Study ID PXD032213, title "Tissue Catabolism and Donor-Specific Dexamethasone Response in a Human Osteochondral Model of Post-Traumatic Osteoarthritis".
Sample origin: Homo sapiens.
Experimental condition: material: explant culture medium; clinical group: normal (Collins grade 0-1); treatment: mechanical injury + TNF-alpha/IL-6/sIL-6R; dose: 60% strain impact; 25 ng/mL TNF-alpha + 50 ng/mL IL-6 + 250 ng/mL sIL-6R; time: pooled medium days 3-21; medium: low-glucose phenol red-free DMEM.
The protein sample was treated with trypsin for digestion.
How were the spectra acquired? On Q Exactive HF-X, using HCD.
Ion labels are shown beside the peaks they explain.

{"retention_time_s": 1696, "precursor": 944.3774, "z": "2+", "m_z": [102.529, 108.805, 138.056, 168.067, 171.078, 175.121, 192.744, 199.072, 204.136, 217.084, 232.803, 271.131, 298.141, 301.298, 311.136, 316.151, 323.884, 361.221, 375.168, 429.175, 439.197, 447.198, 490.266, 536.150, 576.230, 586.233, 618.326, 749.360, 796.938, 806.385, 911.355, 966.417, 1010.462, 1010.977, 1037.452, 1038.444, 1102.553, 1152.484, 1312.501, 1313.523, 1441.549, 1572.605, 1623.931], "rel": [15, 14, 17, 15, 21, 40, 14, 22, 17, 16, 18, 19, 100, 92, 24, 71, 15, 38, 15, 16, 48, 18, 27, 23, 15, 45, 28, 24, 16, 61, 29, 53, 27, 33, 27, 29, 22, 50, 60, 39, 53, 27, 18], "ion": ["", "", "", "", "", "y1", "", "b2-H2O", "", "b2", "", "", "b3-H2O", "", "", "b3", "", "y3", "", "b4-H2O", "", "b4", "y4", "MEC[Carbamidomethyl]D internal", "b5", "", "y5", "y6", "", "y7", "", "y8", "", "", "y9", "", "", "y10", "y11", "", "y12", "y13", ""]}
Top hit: N[Deamidated]TVMEC[Carbamidomethyl]DAC[Carbamidomethyl]GMQQ[Deamidated]SVR - 0.95
Formula: C71H118N22O30S4 | Share of listed intensity explained: 56% | Protein: Cartilage oligomeric matrix protein (COMP, P49747) | Protein positions: 64-79 | Protein's organism: Homo sapiens | Stretches of unproven order: N1-T2, S14-V15